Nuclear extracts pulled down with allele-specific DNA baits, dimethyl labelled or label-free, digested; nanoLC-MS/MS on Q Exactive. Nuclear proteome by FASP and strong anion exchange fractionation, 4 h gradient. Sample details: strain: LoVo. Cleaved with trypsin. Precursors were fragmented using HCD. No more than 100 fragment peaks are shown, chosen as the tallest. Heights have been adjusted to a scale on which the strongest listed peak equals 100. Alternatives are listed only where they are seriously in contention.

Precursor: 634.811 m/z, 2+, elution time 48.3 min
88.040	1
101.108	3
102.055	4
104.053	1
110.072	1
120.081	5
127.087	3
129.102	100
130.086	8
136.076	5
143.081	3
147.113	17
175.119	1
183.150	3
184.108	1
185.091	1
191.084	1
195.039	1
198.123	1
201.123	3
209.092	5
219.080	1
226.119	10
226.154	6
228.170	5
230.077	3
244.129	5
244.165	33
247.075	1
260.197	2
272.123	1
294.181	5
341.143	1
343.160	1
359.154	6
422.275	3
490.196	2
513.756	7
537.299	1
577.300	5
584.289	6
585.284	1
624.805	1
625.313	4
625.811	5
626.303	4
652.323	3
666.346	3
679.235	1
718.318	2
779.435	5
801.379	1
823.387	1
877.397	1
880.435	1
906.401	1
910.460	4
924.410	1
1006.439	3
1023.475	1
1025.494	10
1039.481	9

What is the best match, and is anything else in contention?
DKDMLEDKFK
Reliability: 0.99

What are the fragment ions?
129.102 [y1-H2O], 147.113 [y1], 226.119 [b2-H2O], 1025.494 [y8], 130.086 [y1-NH3], 359.154 [b3], 244.129 [b2], 120.081 [imm. F], 625.811 [parent-H2O 2+], 294.181 [y2], 577.300 [y9 2+], 779.435 [y6], 910.460 [y7], 102.055 [imm. E], 626.303 [parent-NH3 2+], 422.275 [y3], 666.346 [y5], 101.108 [imm. K], 490.196 [b4], 88.040 [a1], 537.299 [y4], 341.143 [b3-H2O], 104.053 [imm. M]